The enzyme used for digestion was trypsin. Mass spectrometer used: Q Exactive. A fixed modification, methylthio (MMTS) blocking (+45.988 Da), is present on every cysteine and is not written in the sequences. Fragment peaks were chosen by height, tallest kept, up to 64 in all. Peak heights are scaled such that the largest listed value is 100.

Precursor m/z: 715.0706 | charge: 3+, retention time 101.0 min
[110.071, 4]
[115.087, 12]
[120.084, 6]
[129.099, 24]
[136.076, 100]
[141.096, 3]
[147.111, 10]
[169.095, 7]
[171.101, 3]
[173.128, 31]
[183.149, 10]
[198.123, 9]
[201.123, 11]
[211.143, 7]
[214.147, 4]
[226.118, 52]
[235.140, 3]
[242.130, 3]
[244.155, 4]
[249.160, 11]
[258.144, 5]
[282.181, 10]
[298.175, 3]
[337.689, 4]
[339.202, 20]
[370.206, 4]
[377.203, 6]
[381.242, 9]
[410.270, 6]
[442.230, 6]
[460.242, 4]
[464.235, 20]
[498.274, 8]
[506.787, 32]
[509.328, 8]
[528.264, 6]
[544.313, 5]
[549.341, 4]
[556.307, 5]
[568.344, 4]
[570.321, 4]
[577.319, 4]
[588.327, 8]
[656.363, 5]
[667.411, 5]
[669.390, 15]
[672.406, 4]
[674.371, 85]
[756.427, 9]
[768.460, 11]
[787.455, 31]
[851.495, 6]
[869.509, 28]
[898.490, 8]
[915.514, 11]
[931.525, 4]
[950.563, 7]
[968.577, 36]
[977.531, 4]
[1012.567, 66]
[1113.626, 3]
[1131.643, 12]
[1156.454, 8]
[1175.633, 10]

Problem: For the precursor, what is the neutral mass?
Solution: 2142.190 Da, found by subtracting 1.00728 from the m/z and multiplying the difference by 3.

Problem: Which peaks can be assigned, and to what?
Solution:
mz,ion
147.111,y1
377.203,y3
464.235,y4
577.319,y5
674.371,y6
337.689,y6²⁺
787.455,y7
915.514,y8
1012.567,y9
506.787,y9²⁺
1175.633,y10
201.123,b2
460.242,b5
756.427,b8
869.509,b9
968.577,b10
1131.643,b11
258.144,y2-H2O
656.363,y6-H2O
898.490,y8-NH3
498.274,y9-NH3²⁺
442.230,b5-H2O
570.321,b6-H2O
370.206,b8-NH3²⁺
851.495,b9-H2O
950.563,b10-H2O
1113.626,b11-H2O
173.128,a2
183.149,internal LP-CO
198.123,internal PQ-CO
211.143,internal LP
226.118,internal PQ
282.181,internal PAI
298.175,internal PIS
339.202,internal PQL
528.264,internal PISTE
544.313,internal PAIVY
549.341,internal PQLPI
136.076,immonium Y

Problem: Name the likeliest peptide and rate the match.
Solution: SLTGTKPAIVYPQLPISTEK
Est. probability: 0.99

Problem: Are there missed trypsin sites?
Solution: No missed sites.

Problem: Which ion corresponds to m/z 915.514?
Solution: m/z 915.514 corresponds to y8, i.e. the last 8 residues (QLPISTEK), charge 1+.

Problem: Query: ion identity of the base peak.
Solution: The peak at m/z 136.076 comes from immonium Y, that is, the immonium ion of tyrosine.